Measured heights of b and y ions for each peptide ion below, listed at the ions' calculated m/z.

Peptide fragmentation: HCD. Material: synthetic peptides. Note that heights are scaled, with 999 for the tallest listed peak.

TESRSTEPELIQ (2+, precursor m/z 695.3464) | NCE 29
147.076	999	y1
231.098	66	b2
260.160	490	y2
318.130	7	b3
373.245	31	y3
396.180	11	b7^2
444.707	75	b8^2
474.231	25	b4
502.287	3	y4
509.228	353	b9^2
561.263	35	b5
565.770	494	b10^2
599.340	128	y5
622.312	78	b11^2
662.310	35	b6
728.383	2	y6
791.353	435	b7
888.406	12	b8
1017.448	546	b9
1072.563	2	y9
1130.532	713	b10
1159.595	23	y10
1243.616	377	b11

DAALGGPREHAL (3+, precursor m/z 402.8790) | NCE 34
132.102	330	y1
187.071	999	b2
203.139	341	y2
258.108	219	b3
340.198	90	y3
361.701	57	y6^2
390.212	134	y7^2
418.722	847	y8^2
469.241	43	y4
475.264	418	y9^2
485.235	24	b6
510.783	266	y10^2
546.301	16	y11^2
625.342	12	y5
722.394	116	y6
779.416	132	y7
836.437	970	y8
949.521	58	y9

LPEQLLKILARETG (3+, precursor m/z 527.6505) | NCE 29
177.087	5	y2
211.144	43	b2
306.130	2	y3
323.680	15	y6^2
340.187	10	b3
380.222	38	y7^2
411.758	62	b7^2
444.269	45	y8^2
462.231	27	y4
468.245	72	b4
468.300	40	b8^2
500.811	15	y9^2
524.842	11	b9^2
533.268	200	y5
557.353	26	y10^2
581.329	107	b5
621.382	92	y11^2
646.352	258	y6
685.904	255	y12^2
694.413	46	b6
702.932	4	b12^2
734.430	999	y13^2
753.456	3	b13^2
759.436	138	y7
822.508	52	b7
887.531	50	y8
935.592	15	b8
1000.615	20	y9
1113.699	12	y10
1241.758	3	y11

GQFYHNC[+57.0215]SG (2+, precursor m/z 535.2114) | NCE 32
163.071	275	y2
186.087	999	b2
323.102	58	y3
333.156	112	b3
374.164	38	b6^2
437.145	135	y4
442.671	29	y7^2
454.179	15	b7^2
496.219	8	b4
497.695	43	b8^2
574.204	488	y5
633.278	44	b5
737.267	247	y6
747.321	70	b6
884.336	547	y7
907.352	60	b7

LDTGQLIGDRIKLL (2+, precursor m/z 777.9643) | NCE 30
132.102	18	y1
229.118	223	b2
245.186	141	y2
330.166	102	b3
373.281	165	y3
387.187	53	b4
486.365	24	y4
515.246	317	b5
520.845	28	y9^2
535.285	27	b10^2
584.874	35	y10^2
591.828	24	b11^2
613.385	106	y11^2
628.330	315	b6
642.466	162	y5
655.875	251	b12^2
663.909	479	y12^2
712.417	711	b13^2
721.422	192	y13^2
741.414	113	b7
757.493	87	y6
814.515	999	y7
913.463	16	b9
927.599	686	y8
1040.683	458	y9
1069.564	79	b10
1168.741	71	y10
1182.648	138	b11
1225.763	133	y11
1310.743	86	b12
1326.810	59	y12
1441.837	20	y13

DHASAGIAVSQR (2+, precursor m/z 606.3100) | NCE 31
175.119	44	y1
253.093	999	b2
303.178	11	y2
324.130	469	b3
362.175	3	b8^2
390.210	85	y3
411.162	121	b4
482.199	57	b5
489.278	54	y4
539.221	67	b6
548.797	144	y11^2
560.315	179	y5
652.305	53	b7
673.399	66	y6
723.342	38	b8
730.421	407	y7
801.458	290	y8
822.410	27	b9
888.490	810	y9
909.442	4	b10
959.527	848	y10

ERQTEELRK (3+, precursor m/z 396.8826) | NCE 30
147.113	402	y1
208.653	147	y3^2
286.151	176	b2
303.214	139	y2
414.210	208	b3
416.298	928	y3
515.257	607	b4
521.767	126	b8^2
530.299	150	y8^2
545.341	999	y4
644.300	325	b5
674.383	150	y5

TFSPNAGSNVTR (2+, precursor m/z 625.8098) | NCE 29
175.119	37	y1
249.123	371	b2
276.167	48	y2
336.155	163	b3
375.235	11	y3
409.709	26	y8^2
458.236	999	y9^2
489.278	29	y4
501.752	614	y10^2
575.286	17	y11^2
576.310	55	y5
618.288	24	b6
633.331	318	y6
704.369	191	y7
818.411	150	y8
915.464	520	y9
1002.496	370	y10